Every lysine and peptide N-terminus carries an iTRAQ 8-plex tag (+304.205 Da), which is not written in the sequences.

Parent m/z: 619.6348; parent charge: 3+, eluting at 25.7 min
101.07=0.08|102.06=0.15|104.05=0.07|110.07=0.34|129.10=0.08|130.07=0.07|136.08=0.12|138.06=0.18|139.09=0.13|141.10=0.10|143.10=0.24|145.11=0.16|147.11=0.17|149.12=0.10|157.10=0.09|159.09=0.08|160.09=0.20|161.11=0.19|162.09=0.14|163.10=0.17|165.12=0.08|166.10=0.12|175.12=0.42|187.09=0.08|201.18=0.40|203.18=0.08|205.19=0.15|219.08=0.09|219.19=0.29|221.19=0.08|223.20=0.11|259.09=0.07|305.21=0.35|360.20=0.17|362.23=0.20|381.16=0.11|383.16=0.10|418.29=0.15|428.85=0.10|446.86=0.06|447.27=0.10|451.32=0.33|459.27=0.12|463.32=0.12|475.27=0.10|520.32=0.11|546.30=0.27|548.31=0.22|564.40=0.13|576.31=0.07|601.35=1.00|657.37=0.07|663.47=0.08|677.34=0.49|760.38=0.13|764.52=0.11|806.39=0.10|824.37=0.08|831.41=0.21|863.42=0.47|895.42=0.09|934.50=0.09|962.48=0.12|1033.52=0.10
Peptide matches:
- GWEEGVAMM[Oxidation]SVGQR (tentative, 60%)
- GWEEGVAM[Oxidation]MSVGQR (tentative, 40%)
From protein: peptidylprolyl isomerase (A0A3Q1FX87) | Taxon: Acanthochromis polyacanthus | Measured neutral mass: 1855.883 Da
Labelled peaks (top candidate): imm. Q 101.07 | imm. E 102.06 | imm. M 104.05 | imm. W 159.09 | y1+ 175.12 | y3+ 360.20 | b1+ 362.23 | y4+ 459.27 | a2+ 520.32 | y5+ 546.30 | b2+ 548.31 | b3+ 677.34 | y7-CH4SO+ 760.38 | b4+ 806.39 | y7+ 824.37 | y8-CH4SO+ 831.41 | b5+ 863.42 | y8+ 895.42 | b6+ 962.48 | b7+ 1033.52

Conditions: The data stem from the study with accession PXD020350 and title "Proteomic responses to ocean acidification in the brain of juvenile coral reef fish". The sample is from Acanthochromis polyacanthus. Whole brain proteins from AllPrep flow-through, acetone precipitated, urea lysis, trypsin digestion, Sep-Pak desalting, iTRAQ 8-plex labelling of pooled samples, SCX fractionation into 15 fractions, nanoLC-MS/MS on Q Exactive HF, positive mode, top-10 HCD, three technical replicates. The sample: material: whole brain; time: juvenile, 5 weeks old; extract: protein, tryptic peptides, SCX fractionated; mixed channels: control and elevated CO2 (short-term, long-term, inter-generational) for sensitive and tolerant parental phenotypes. enzyme=trypsin. The instrument was Q Exactive HF.